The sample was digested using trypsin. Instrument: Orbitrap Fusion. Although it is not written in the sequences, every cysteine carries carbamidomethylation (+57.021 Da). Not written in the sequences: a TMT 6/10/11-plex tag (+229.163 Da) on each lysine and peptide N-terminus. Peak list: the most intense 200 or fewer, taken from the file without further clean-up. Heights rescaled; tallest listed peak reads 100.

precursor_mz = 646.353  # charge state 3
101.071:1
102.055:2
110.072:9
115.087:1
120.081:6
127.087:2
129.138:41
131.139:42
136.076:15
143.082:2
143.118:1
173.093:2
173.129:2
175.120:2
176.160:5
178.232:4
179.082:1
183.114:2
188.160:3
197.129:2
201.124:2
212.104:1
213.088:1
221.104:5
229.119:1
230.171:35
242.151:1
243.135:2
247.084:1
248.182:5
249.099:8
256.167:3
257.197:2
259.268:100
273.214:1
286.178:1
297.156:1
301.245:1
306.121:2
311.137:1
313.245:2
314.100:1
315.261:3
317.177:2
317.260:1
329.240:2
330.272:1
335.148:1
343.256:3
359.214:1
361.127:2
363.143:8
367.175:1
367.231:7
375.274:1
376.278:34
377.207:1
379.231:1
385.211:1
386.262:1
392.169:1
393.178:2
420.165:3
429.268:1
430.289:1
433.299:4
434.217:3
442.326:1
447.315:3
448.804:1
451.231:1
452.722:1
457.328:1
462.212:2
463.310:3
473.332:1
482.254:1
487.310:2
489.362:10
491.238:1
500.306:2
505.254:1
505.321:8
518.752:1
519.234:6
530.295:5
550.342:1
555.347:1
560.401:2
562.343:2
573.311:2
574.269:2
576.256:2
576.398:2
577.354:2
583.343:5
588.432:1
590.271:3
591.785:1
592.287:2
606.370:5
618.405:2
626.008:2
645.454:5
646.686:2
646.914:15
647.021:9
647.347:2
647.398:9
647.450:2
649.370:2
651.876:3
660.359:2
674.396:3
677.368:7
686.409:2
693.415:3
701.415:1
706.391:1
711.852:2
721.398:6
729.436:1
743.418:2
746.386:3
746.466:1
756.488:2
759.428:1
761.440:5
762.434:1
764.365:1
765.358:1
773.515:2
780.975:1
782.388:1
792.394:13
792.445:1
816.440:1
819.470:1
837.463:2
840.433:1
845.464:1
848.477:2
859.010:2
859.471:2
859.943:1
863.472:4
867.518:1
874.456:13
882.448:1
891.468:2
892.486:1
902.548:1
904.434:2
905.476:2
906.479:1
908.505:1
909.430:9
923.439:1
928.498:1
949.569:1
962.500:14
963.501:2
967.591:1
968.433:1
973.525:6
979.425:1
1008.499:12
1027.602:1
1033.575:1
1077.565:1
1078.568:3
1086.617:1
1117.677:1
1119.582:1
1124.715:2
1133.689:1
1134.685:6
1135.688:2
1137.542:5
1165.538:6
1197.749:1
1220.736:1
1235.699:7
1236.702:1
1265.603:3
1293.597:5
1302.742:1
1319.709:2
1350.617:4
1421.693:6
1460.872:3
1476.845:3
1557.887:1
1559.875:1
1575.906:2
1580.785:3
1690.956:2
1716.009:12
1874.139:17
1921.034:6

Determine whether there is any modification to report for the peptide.
No, nothing to report.

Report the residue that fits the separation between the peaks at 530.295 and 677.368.
With a residue mass of 147.068, phenylalanine (F) matches the gap of 147.073.

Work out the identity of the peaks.
y1 376.278
y2 505.321
y3 606.370
y4 721.398
y6 863.472
y8 1033.575
b1 367.231
b2 530.295
b3 677.368
y2-H2O 487.310
y6-H2O 845.464
a3 649.370
Imm-E 102.055
Imm-H 110.072
Imm-F 120.081
Imm-Y 136.076
intact tag 230.171
tag reporter 129.138
tag reporter 131.139

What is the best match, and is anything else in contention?
HYFNIGIAADTEK 0.99